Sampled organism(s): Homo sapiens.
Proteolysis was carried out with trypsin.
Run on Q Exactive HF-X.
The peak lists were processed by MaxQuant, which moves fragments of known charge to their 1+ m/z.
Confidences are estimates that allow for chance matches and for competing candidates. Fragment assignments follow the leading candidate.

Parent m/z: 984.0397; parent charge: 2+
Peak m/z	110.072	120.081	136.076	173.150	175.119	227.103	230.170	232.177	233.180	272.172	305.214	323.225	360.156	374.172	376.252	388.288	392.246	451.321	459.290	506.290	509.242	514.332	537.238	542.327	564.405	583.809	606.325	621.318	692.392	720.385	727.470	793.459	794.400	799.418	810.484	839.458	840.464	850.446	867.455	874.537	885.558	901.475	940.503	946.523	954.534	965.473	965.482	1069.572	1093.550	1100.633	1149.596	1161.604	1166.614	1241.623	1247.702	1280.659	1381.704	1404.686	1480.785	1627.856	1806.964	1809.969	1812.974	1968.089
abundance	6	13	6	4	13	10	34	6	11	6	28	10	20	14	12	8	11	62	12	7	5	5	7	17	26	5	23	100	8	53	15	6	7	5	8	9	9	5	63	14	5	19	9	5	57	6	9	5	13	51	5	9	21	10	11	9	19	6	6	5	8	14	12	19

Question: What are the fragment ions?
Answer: y(1) (451.32) | y(2) (564.41) | y(3) (727.47) | y(4) (874.54) | y(6) (1100.63) | y(7) (1247.70) | b(1) (392.25) | b(2) (506.29) | b(3) (621.32) | b(4) (720.39) | b(5) (867.46) | b(7) (1093.55) | a(4) (692.39) | a(5) (839.46) | internal PE (227.10) | internal FPE (374.17) | internal PEFY (537.24) | immonium F (120.08) | immonium Y (136.08) | cleaved tag (305.21) | a(5) iso1 (840.46)

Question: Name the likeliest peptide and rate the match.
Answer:
- [+304.2071]-SNDVFPEFYLK[+304.2071] (confidence 99%)